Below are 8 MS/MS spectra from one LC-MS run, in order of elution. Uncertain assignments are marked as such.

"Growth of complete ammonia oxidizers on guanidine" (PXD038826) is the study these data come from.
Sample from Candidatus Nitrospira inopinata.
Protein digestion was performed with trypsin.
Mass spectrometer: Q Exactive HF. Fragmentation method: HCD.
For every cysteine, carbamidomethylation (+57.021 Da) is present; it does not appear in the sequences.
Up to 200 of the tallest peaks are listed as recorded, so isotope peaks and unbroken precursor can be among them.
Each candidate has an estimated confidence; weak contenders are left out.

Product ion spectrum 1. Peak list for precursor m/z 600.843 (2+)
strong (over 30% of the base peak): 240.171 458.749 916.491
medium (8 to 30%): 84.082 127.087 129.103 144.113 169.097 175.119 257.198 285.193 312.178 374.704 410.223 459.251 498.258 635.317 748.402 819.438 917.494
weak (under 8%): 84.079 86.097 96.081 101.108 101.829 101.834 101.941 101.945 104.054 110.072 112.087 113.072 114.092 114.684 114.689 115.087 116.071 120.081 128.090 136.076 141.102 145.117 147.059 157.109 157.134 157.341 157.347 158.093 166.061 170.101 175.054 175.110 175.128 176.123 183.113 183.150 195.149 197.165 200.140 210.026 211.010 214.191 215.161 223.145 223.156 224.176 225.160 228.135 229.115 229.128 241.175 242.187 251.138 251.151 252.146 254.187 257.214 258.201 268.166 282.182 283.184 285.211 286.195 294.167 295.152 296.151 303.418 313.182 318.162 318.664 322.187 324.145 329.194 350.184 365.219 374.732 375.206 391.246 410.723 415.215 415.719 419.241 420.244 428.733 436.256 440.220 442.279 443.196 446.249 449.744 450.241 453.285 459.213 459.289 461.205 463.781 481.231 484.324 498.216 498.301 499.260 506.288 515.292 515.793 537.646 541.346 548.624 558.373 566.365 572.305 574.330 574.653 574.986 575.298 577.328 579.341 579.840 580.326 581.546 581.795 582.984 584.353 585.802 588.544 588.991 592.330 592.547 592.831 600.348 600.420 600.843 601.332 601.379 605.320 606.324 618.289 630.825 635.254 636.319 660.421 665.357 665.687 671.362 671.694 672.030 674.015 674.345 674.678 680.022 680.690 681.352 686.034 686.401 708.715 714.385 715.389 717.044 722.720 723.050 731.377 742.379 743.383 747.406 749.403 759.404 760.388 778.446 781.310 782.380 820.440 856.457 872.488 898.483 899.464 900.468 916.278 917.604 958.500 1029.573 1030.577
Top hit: K[Carbamyl]LPAIHWHR, moderate; alternatively [Carbamyl]-KLPAIHWHR, very low
Peak identities (top candidate):
imm. L/I	86.097
imm. H	110.072
imm. R-NH3	112.087
internal PA-CO	141.102
a1	144.113
a1 iso1	145.117
y1-H2O	157.109
y1-NH3	158.093
internal PA	169.097
internal PA iso1	170.101
y1	175.119
y1 iso1	176.123
internal IH-CO	223.156
internal IH	251.151
a2	257.198
a2 iso1	258.201
b2-NH3	268.166
internal LPA	282.182
internal LPA iso1	283.184
b2	285.193
b2 iso1	286.195
y2-H2O	294.167
y2-NH3	295.152
internal HW-CO	296.151
y2	312.178
y2 iso1	313.182
y4^2	318.162
y4^2 iso1	318.664
internal AIH	322.187
internal HW	324.145
b3-NH3	365.219
y5^2	374.704
y5^2 iso1	375.206
y6^2	410.223
y6^2 iso1	410.723
internal PAIH	419.241
internal PAIH iso1	420.244
b4-NH3	436.256
b4	453.285
y7^2	458.749
y7^2 iso1	459.251
internal HWH	461.205
y3-NH3	481.231
y3	498.258
y3 iso1	499.260
y8^2	515.292
y8^2 iso1	515.793
b5	566.365
precursor-NH3^2	592.330
precursor-NH3^2 iso1	592.831
precursor^2	600.843
internal PAIHW	605.320
internal PAIHW iso1	606.324
y4-NH3	618.289
y4	635.317
y4 iso1	636.319
b6-NH3	686.401
y5-NH3	731.377
internal PAIHWH	742.379
internal PAIHWH iso1	743.383
y5	748.402
y5 iso1	749.403
y6	819.438
y6 iso1	820.440
y7-NH3	899.464
y7-NH3 iso1	900.468
y7	916.491
y7 iso1	917.494
y8	1029.573
y8 iso1	1030.577

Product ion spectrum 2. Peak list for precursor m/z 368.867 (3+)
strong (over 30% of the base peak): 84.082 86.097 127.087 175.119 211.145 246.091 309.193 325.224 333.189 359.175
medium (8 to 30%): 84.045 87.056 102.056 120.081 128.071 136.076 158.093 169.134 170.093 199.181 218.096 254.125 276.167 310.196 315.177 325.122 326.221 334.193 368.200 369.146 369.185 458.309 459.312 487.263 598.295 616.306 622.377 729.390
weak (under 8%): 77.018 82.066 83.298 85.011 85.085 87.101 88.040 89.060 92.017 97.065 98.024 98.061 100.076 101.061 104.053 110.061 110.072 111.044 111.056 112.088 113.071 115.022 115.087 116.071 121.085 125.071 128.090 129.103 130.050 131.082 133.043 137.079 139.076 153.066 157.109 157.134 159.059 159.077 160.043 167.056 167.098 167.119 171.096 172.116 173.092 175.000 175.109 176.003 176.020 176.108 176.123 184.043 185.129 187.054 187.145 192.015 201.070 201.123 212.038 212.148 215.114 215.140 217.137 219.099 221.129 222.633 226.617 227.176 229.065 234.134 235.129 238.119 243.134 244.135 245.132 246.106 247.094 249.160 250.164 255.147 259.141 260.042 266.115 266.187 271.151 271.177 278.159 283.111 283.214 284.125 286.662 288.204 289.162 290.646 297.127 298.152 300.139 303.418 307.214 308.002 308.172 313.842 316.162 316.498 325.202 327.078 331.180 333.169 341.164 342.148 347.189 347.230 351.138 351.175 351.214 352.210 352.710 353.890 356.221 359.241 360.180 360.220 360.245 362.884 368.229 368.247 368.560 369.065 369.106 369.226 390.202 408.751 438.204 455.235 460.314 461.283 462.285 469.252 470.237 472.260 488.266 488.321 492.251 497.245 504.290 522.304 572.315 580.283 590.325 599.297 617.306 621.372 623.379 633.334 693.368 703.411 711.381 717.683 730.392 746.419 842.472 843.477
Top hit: NMILEK[Carbamyl]GTR, high
Intensity explained: 43%
Order not shown by the fragments: N1-M2
Peak identities:
imm. E-H2O	84.045
imm. L/I	86.097
a1	87.056
imm. L/I iso1	87.101
imm. E	102.056
imm. M	104.053
imm. R-NH3	112.088
internal GT-CO	131.082
y1-H2O	157.109
y1-NH3	158.093
internal GT	159.077
y3^2	167.098
y1	175.119
internal IL-CO	199.181
internal LE-CO	215.140
internal MI-CO	217.137
a2	218.096
a2 iso1	219.099
internal IL	227.176
b2-NH3	229.065
internal LE	243.134
y4-NH3^2	244.135
internal MI	245.132
b2	246.091
b2 iso1	247.094
y2-NH3	259.141
y2	276.167
y3-H2O	315.177
y3-NH3	316.162
a3	331.180
y3	333.189
y3 iso1	334.193
b3-H2O	341.164
b3-NH3	342.148
internal ILE	356.221
b3	359.175
b3 iso1	360.180
b4-NH3	455.235
b4	472.260
y4-NH3	487.263
y4-NH3 iso1	488.266
y4	504.290
y5-NH3	616.306
y5-NH3 iso1	617.306
y5	633.334
y6-NH3	729.390
y6-NH3 iso1	730.392
y6	746.419
y7-NH3	842.472
y7-NH3 iso1	843.477

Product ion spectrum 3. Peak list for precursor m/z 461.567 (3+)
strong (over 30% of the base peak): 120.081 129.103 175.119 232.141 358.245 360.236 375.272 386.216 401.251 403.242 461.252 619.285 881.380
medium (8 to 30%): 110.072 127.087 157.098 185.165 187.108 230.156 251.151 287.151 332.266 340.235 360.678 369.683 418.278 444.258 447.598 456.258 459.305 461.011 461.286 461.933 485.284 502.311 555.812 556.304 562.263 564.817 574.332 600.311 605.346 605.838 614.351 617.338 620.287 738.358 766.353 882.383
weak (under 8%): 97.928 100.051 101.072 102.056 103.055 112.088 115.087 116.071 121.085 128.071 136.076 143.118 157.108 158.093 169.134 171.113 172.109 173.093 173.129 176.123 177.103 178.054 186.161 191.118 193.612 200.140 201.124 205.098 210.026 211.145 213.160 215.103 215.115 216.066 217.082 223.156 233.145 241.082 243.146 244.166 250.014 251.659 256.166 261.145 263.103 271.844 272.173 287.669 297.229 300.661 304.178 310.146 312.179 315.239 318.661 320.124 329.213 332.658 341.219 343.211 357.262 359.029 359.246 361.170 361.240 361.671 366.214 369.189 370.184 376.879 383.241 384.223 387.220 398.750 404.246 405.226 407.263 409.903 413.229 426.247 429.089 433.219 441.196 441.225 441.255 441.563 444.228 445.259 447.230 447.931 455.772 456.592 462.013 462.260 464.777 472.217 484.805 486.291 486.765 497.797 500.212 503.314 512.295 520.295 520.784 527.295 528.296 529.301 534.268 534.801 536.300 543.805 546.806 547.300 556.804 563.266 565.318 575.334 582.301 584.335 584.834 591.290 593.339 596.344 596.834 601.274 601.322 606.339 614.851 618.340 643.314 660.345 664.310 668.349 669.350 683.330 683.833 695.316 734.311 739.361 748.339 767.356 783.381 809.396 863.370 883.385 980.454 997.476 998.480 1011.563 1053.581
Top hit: FREEGFDVK[Carbamyl]GR, high
Intensity explained: 38%
Order not shown by the fragments: F1-R2
Peak identities:
imm. E	102.056
imm. R-NH3	112.088
imm. F	120.081
imm. F iso1	121.085
y1-H2O	157.108
y1-NH3	158.093
y1	175.119
y1 iso1	176.123
y3-NH3^2	193.612
y2-NH3	215.115
y2	232.141
y2 iso1	233.145
y4-NH3^2	243.146
y4^2	251.659
b2-NH3	287.151
y5-NH3^2	300.661
b2	304.178
b5^2	310.146
internal GFD	320.124
y3-NH3	386.216
y3-NH3 iso1	387.220
y3	403.242
y3 iso1	404.246
a3	405.226
b3	433.219
b7^2	441.196
internal REEG	472.217
y4-NH3	485.284
y4-NH3 iso1	486.291
y4	502.311
y4 iso1	503.314
a4	534.268
b4	562.263
b4 iso1	563.266
a5	591.290
y5-NH3	600.311
b5-H2O	601.274
y5	617.338
y5 iso1	618.340
b5	619.285
b5 iso1	620.287
a6	738.358
a6 iso1	739.361
b6-H2O	748.339
b6	766.353
b6 iso1	767.356
b7-H2O	863.370
b7	881.380
b7 iso1	882.383
b7 iso2	883.385
b8	980.454

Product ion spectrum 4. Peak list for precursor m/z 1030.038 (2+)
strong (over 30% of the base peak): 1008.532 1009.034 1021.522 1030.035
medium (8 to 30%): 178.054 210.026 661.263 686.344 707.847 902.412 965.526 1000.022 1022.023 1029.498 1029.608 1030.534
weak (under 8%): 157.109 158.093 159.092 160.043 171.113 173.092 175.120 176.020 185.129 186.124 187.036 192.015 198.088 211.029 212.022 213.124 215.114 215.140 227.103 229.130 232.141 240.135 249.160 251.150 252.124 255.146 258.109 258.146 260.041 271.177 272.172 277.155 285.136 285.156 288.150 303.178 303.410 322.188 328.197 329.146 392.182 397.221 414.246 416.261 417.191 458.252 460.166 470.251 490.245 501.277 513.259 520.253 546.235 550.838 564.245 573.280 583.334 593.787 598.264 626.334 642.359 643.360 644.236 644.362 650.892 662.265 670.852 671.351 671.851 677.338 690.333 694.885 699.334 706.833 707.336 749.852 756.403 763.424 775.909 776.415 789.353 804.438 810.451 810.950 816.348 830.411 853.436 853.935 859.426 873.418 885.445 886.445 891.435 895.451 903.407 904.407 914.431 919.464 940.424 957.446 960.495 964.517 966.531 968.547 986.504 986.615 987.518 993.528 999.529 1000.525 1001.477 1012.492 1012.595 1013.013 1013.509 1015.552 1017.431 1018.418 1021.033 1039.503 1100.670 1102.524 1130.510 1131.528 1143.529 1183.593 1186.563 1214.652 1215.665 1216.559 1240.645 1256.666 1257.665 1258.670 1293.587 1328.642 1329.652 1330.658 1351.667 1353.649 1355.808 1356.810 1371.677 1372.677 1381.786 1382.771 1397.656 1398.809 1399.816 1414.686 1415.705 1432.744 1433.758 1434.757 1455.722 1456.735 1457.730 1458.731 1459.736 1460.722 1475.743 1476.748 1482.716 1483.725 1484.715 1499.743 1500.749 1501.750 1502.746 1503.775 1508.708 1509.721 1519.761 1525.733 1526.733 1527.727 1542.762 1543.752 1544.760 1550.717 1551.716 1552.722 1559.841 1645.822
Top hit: RMEEDLVK[Carbamyl]QSSVLSPAAR, low
Peak identities:
y1-H2O	157.109
y1-NH3	158.093
y1	175.120
y2-NH3	229.130
b2	288.150
y4-NH3	397.221
y4	414.246
b3	417.191
y5	501.277
b4	546.235
b5-NH3	644.236
b5	661.263
b5 iso1	662.265
b7	873.418
y10	1015.552
precursor-H2O^2	1021.033
precursor-NH3^2	1021.522
precursor-NH3^2 iso1	1022.023
precursor^2	1030.035
precursor^2 iso1	1030.534
b11-H2O	1328.642
b11-H2O iso1	1329.652
b11-H2O iso2	1330.658
y13-NH3	1381.786
y13	1398.809
y13 iso1	1399.816
b14	1645.822

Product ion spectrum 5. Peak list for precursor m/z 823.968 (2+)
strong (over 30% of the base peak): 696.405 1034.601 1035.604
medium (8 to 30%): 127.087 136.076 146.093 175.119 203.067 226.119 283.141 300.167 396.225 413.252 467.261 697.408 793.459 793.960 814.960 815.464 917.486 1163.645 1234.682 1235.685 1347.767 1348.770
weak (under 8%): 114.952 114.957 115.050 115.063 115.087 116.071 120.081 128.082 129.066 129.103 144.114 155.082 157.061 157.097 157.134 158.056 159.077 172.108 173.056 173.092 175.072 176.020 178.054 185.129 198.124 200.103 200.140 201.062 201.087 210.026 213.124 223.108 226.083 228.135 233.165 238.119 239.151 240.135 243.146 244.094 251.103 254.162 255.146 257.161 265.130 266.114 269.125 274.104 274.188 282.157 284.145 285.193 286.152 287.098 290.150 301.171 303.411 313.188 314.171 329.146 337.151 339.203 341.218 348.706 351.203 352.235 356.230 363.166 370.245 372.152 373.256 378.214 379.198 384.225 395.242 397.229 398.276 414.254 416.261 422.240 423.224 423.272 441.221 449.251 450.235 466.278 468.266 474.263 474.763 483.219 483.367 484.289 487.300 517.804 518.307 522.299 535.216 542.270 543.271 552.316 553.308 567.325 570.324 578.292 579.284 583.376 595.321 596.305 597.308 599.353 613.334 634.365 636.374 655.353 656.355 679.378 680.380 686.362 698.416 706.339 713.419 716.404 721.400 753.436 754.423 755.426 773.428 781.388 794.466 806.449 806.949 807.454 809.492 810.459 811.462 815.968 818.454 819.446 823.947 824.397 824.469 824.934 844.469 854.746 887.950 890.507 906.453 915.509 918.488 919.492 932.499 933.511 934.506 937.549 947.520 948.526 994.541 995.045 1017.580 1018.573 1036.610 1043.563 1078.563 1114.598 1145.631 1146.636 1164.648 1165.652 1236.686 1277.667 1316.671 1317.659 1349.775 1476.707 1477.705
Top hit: QK[Carbamyl]LAEPQLPPEVVR, high
Intensity explained: 61%
Order not shown by the fragments: Q1-K2
Peak identities:
internal LA-CO	157.134
internal AE-CO	173.092
y1	175.119
internal LA	185.129
internal PQ-CO	198.124
internal AE	201.087
internal PQ	226.119
y2-NH3	257.161
y2	274.188
b2-H2O	282.157
b2-NH3	283.141
b2-NH3 iso1	284.145
internal K[Carbamyl]L	285.193
b2	300.167
b2 iso1	301.171
internal LAE	314.171
internal PQL	339.203
y3-NH3	356.230
y3	373.256
b3-H2O	395.242
b3-NH3	396.225
b3-NH3 iso1	397.229
b3	413.252
b3 iso1	414.254
internal PPEV	423.224
b4-H2O	466.278
b4-NH3	467.261
b4-NH3 iso1	468.266
b4	484.289
y9^2	517.804
y9^2 iso1	518.307
b5-H2O	595.321
b5-NH3	596.305
b5-NH3 iso1	597.308
y5	599.353
b5	613.334
y6-NH3	679.378
y6-NH3 iso1	680.380
y6	696.405
y6 iso1	697.408
y6 iso2	698.416
y7	809.492
precursor-H2O^2	814.960
precursor-H2O^2 iso1	815.464
precursor-H2O^2 iso2	815.968
b8-H2O	933.511
b8-H2O iso1	934.506
y8	937.549
y9-NH3	1017.580
y9	1034.601
y9 iso1	1035.604
y9 iso2	1036.610
b10	1145.631
b10 iso1	1146.636
y10	1163.645
y10 iso1	1164.648
y10 iso2	1165.652
y11	1234.682
y11 iso1	1235.685
y11 iso2	1236.686
y12	1347.767
y12 iso1	1348.770
y12 iso2	1349.775

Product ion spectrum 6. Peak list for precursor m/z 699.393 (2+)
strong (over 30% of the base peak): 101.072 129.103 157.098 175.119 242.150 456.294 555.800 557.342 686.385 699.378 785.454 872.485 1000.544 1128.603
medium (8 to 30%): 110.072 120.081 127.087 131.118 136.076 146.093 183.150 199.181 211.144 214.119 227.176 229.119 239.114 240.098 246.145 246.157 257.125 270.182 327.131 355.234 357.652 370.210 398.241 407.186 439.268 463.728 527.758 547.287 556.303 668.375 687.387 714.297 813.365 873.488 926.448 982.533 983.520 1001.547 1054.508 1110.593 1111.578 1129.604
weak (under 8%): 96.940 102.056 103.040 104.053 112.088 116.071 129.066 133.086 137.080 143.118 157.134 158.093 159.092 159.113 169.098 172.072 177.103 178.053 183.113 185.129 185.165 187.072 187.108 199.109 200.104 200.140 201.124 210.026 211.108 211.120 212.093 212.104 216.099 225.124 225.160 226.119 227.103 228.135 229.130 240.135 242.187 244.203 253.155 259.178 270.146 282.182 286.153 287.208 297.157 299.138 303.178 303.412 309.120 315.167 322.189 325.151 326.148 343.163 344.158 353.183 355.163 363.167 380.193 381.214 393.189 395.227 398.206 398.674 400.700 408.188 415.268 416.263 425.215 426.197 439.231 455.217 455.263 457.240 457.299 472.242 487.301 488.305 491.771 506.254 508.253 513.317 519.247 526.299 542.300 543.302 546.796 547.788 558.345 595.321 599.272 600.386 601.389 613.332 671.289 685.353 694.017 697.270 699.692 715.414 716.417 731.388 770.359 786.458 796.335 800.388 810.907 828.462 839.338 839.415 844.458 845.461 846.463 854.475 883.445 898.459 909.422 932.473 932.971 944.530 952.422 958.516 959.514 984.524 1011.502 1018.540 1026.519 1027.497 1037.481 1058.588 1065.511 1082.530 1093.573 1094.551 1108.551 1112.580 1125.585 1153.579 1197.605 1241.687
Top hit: [Carbamyl]-LIQQSVETPIAR, high
Intensity explained: 57%
Order not shown by the fragments: P9-I10
Peak identities:
imm. Q	101.072
imm. E	102.056
imm. R-NH3	112.088
a1	129.103
b1	157.098
internal IA-CO	157.134
y1-NH3	158.093
internal SV-CO	159.113
internal SV-H2O	169.098
y1	175.119
internal PI-CO	183.150
internal IA	185.129
internal SV	187.108
internal TP	199.109
internal VE-CO	201.124
internal VE-H2O	211.108
internal PI	211.144
internal QS	216.099
internal VE	229.119
y2-NH3	229.130
internal IQ	242.150
a2	242.187
y2	246.157
internal QQ	257.125
b2	270.182
internal PIA	282.182
internal QSV-H2O	297.157
internal QSV	315.167
internal QQS-H2O	326.148
internal QQS	344.158
internal IQQ	370.210
b3-NH3	381.214
b3	398.241
y4-NH3	439.268
y4	456.294
internal IQQS	457.240
y4 iso1	457.299
y9-H2O^2	491.771
b4	526.299
y10-H2O^2	555.800
y10-H2O^2 iso1	556.303
y5	557.342
y5 iso1	558.345
b5-H2O	595.321
b5	613.332
y6-H2O	668.375
y6	686.385
y6 iso1	687.387
y7	785.454
y7 iso1	786.458
y8-H2O	854.475
y8	872.485
y8 iso1	873.488
y9-H2O	982.533
y9-NH3	983.520
y9-NH3 iso1	984.524
y9	1000.544
y9 iso1	1001.547
y10-H2O	1110.593
y10-NH3	1111.578
y10-NH3 iso1	1112.580
y10	1128.603
y10 iso1	1129.604
y11	1241.687

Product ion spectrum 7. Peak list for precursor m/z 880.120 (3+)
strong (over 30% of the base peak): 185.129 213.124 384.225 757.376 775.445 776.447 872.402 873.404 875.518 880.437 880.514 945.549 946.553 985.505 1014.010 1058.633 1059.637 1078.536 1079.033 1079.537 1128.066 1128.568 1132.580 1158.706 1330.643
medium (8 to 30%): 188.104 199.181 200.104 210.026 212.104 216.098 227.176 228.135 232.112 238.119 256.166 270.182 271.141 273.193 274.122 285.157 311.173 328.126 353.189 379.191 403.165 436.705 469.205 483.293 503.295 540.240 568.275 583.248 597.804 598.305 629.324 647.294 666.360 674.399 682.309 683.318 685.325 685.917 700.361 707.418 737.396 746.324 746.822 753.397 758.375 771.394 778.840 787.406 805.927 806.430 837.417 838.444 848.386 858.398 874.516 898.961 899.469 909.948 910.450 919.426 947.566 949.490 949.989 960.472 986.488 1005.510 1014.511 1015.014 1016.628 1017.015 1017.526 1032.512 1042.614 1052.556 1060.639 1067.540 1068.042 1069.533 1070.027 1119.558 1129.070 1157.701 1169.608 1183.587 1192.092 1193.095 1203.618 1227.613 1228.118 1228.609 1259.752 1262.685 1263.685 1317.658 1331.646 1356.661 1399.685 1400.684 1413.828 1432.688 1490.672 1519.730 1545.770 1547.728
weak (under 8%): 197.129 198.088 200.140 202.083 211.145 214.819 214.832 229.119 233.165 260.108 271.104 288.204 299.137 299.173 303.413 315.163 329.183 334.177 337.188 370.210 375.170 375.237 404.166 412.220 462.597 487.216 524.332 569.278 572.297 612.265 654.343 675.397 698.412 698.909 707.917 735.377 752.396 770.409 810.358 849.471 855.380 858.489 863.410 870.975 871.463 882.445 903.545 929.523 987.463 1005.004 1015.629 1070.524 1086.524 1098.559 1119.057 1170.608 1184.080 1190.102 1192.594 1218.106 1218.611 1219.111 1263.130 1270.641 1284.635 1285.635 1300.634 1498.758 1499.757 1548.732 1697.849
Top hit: LAAQVEETWGRIDALIN[Deamidated]GAGPYHR, very high
Intensity explained: 34%
Order not shown by the fragments: G10-I12, A14-I16, G18-A19, P21-R24
Peak identities:
b2	185.129
b3	256.166
internal AAQ	271.141
internal AQV	299.173
y5^2	315.163
internal AAQV	370.210
y7^2	379.191
b4	384.225
y8^2	436.705
b5	483.293
y4	572.297
b13^2	735.377
y7	757.376
y7 iso1	758.375
y15^2	805.927
y15^2 iso1	806.430
y8-NH3	855.380
y8	872.402
y8 iso1	873.404
y16^2	898.961
y16^2 iso1	899.469
y17^2	949.490
y17^2 iso1	949.989
y18-H2O^2	1005.004
y18-H2O^2 iso1	1005.510
y18^2	1014.010
y18^2 iso1	1014.511
y18^2 iso2	1015.014
y19-H2O^2	1069.533
y19-H2O^2 iso1	1070.027
y19-H2O^2 iso2	1070.524
y19^2	1078.536
y19^2 iso1	1079.033
y19^2 iso2	1079.537
y20-H2O^2	1119.057
y20-NH3^2	1119.558
y20^2	1128.066
y20^2 iso1	1128.568
y20^2 iso2	1129.070
y11	1169.608
y11 iso1	1170.608
y21-NH3^2	1183.587
y21-NH3^2 iso1	1184.080
y21^2	1192.092
y21^2 iso1	1192.594
y21^2 iso2	1193.095
y22^2	1227.613
y22^2 iso1	1228.118
y22^2 iso2	1228.609
y23^2	1263.130
y12	1284.635
y12 iso1	1285.635

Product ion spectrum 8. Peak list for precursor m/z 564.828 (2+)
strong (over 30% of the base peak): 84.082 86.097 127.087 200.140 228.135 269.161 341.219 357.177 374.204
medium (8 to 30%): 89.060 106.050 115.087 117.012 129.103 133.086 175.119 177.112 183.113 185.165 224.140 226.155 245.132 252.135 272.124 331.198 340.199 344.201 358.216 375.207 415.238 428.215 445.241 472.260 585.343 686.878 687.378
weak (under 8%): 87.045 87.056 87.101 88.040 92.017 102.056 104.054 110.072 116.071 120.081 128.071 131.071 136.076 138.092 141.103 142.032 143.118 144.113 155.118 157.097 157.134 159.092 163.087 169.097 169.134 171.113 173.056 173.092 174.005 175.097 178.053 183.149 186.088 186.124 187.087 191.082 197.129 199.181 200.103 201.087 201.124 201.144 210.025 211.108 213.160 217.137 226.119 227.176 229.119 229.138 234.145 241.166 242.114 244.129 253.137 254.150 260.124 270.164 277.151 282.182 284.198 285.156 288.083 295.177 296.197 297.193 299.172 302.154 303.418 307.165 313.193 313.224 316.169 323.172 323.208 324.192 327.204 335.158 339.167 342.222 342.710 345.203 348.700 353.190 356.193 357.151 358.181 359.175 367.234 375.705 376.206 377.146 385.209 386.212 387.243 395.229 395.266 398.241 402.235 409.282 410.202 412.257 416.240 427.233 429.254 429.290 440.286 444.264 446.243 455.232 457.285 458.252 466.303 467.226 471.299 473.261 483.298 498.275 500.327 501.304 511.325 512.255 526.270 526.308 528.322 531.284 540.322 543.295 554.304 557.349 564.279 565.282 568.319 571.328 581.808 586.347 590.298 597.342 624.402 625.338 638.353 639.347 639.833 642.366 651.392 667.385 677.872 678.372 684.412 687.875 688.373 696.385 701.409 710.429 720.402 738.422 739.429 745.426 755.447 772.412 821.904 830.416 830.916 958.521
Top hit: NLIMIVAPK[Carbamyl]S, high
Intensity explained: 59%
Order not shown by the fragments: N1-L2
Peak identities:
imm. L/I	86.097
a1	87.056
imm. L/I iso1	87.101
y1-H2O	88.040
imm. M	104.054
y1	106.050
internal AP-CO	141.103
internal VA-CO	143.118
internal AP	169.097
internal VA	171.113
internal IV-CO	185.165
internal LI-CO	199.181
a2	200.140
a2 iso1	201.144
b2-NH3	211.108
internal IV	213.160
internal IM-CO	217.137
internal LI	227.176
b2	228.135
b2 iso1	229.138
internal PK[Carbamyl]-CO	241.166
internal IM	245.132
y2-NH3	260.124
internal PK[Carbamyl]	269.161
internal PK[Carbamyl] iso1	270.164
y2	277.151
internal IVA	284.198
a3	313.224
b3-H2O	323.208
b3-NH3	324.192
internal APK[Carbamyl]	340.199
b3	341.219
b3 iso1	342.222
internal MIV	344.201
internal MIV iso1	345.203
y3-H2O	356.193
y3-NH3	357.177
y3-NH3 iso1	358.181
internal LIM	358.216
y3	374.204
y3 iso1	375.207
y3 iso2	376.206
internal MIVA	415.238
internal MIVA iso1	416.240
y4-H2O	427.233
y4-NH3	428.215
a4	444.264
y4	445.241
y4 iso1	446.243
b4-NH3	455.232
internal IMIV	457.285
internal LIMI	471.299
b4	472.260
b4 iso1	473.261
a5	557.349
b5-NH3	568.319
b5	585.343
b5 iso1	586.347
b6-NH3	667.385
b6	684.412
b7-NH3	738.422
b7-NH3 iso1	739.429
b7	755.447